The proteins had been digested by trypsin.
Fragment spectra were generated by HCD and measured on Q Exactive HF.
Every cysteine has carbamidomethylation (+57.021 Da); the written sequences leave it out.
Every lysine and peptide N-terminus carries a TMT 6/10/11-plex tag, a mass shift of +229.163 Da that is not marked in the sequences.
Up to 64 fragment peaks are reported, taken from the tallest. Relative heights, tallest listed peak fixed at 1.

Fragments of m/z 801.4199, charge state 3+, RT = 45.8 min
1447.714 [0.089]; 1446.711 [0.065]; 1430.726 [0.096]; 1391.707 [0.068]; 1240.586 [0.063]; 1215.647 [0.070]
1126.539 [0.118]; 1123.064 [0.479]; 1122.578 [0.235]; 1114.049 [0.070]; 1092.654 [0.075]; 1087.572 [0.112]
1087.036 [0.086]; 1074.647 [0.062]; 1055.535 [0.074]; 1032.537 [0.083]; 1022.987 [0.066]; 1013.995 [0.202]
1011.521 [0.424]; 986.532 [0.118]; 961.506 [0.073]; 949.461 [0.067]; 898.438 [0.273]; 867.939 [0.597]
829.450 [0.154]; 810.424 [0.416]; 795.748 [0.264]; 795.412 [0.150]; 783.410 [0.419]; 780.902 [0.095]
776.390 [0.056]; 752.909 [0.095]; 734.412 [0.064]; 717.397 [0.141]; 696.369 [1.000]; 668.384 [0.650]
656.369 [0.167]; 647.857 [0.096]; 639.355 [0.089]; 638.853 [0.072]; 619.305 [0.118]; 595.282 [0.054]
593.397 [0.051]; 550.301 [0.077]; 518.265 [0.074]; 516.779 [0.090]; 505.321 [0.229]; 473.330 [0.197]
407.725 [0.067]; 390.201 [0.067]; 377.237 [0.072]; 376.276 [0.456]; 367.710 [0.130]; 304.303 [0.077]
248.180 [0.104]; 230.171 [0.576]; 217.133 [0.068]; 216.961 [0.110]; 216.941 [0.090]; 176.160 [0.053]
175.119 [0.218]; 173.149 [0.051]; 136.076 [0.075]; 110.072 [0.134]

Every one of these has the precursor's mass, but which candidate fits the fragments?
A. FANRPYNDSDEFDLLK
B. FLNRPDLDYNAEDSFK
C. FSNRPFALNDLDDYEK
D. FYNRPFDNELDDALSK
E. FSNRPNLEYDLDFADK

Answer: C

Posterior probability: 0.99
Explained peaks: {"b10 2+": 696.369, "y3": 668.384, "b13 2+": 867.939, "cleaved tag": 230.171, "y1": 376.276, "y6": 1011.521, "y4": 783.410, "b12 2+": 810.424, "y5": 898.438, "parent-NH3 3+": 795.748, "y2": 505.321, "b15 2+": 1013.995, "parent-H2O 3+": 795.412, "b4-NH3": 717.397, "b4 2+": 367.710, "y7": 1126.539, "b11 2+": 752.909, "b7-NH3 2+": 516.779, "b9 2+ isotope": 639.355, "b7-NH3": 1032.537, "immonium Y": 136.076, "b6-NH3": 961.506, "b1": 377.237, "b9 2+": 638.853, "b10": 1391.707, "b14 2+": 949.461, "b5-NH3 2+": 407.725, "b4": 734.412, "y8": 1240.586}